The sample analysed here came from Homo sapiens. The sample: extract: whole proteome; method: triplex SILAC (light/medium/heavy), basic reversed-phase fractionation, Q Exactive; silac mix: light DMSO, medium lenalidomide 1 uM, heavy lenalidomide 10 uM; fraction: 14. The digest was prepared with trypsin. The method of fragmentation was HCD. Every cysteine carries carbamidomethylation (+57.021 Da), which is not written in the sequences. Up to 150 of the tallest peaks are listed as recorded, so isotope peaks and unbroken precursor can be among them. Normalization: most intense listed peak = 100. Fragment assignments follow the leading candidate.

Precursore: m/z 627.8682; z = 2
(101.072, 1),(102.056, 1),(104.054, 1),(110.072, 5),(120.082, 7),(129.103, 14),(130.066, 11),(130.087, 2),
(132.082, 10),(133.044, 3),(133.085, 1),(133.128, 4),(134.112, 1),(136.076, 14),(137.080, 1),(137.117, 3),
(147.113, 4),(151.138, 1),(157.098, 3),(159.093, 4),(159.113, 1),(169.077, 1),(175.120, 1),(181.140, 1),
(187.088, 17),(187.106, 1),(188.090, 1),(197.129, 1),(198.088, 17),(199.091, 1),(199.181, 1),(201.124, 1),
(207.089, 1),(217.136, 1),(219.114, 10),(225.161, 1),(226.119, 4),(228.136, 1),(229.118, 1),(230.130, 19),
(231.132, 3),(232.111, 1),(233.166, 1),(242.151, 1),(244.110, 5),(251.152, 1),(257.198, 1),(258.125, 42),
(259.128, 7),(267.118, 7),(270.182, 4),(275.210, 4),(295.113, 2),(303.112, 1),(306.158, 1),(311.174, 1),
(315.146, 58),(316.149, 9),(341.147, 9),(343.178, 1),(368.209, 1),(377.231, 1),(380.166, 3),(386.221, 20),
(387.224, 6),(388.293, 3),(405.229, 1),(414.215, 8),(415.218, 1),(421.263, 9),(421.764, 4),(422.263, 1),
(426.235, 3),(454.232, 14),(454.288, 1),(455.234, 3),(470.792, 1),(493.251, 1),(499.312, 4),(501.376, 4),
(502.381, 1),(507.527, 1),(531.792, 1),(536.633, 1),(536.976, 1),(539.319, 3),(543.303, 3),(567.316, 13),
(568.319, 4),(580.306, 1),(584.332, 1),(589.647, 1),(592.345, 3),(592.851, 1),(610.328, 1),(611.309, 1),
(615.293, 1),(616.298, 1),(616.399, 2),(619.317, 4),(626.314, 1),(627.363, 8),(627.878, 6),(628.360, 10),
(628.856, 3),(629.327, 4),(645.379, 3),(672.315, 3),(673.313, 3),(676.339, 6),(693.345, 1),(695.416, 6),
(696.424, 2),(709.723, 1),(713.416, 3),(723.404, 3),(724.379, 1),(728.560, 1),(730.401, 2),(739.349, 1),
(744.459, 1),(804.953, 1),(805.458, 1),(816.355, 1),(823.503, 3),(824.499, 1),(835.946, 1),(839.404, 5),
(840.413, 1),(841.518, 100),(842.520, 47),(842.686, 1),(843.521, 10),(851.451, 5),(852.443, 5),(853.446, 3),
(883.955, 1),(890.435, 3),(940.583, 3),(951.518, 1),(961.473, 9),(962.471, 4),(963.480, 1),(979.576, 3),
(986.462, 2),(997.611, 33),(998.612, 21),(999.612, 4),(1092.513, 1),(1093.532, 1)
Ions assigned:
  101.07 Q immonium
  129.10 y1-H2O+
  130.09 y1-NH3+
  147.11 y1+
  157.10 int GV
  159.09 W immonium
  197.13 int VP
  201.12 int DL-CO
  226.12 int PQ
  229.12 int DL
  230.13 a2+
  231.13 a2+ isotope
  244.11 int WG
  257.20 y2-H2O+
  258.13 b2+
  259.13 b2+ isotope
  275.21 y2+
  315.15 b3+
  316.15 b3+ isotope
  341.15 int PQD
  343.18 int WGV
  386.22 a4+
  387.22 a4+ isotope
  388.29 y3+
  414.22 b4+
  415.22 b4+ isotope
  421.26 y7++
  421.76 y7++ isotope
  422.26 y7++ 2nd isotope
  454.23 int PQDL
  455.23 int PQDL isotope
  470.79 y8++
  493.25 b5-H2O+
  499.31 y9++
  501.38 y4+
  502.38 y4+ isotope
  567.32 int PQDLI
  568.32 int PQDLI isotope
  592.35 y10++
  592.85 y10++ isotope
  616.40 y5+
  695.42 int PQDLIK
  696.42 int PQDLIK isotope
  744.46 y6+
  823.50 y7-H2O+
  824.50 y7-H2O+ isotope
  841.52 y7+
  842.52 y7+ isotope
  843.52 y7+ 2nd isotope
  940.58 y8+
  997.61 y9+
  998.61 y9+ isotope
  999.61 y9+ 2nd isotope
Possible peptides:
#1 AWGVPQDLIKK	99%
Monoisotopic mass: 1253.7132 Da
Bond coverage: 10 of 10
Source protein: Deubiquitinating protein VCPIP1 (VCPIP1, Q96JH7)
Location: 377-387
Precursor neutral mass: 1253.722 Da
Order not shown by the fragments: none